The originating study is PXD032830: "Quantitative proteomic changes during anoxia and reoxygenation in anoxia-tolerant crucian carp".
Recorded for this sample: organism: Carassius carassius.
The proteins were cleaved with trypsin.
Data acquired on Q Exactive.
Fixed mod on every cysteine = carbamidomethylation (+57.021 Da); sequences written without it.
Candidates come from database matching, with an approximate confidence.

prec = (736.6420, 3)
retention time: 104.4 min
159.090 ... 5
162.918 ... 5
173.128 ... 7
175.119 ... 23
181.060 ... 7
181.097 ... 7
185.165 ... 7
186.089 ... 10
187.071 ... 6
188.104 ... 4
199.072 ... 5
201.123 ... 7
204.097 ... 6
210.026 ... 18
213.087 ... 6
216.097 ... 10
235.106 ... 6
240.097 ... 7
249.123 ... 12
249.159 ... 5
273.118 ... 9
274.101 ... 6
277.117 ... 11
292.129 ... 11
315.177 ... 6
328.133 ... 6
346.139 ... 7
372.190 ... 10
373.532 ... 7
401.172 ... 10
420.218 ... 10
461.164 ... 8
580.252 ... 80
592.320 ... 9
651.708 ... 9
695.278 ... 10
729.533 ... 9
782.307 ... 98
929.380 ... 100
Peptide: SGQEDFESLASQFSDCSSAR (90%)
Mods: only the fixed ones; Molecular formula: C89H134N26O38S; Theoretical neutral mass: 2206.9073 Da; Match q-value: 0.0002
Marked peaks:
mz,ion
173.128,int. SL-CO
175.119,y1
186.089,int. GQ
188.104,int. SQ-CO
201.123,int. SL
216.097,int. SQ
235.106,int. FS
249.123,int. FE-CO
273.118,b3
277.117,int. FE
315.177,y3-H2O
420.218,y4
580.252,y5
695.278,y6
782.307,y7
929.380,y8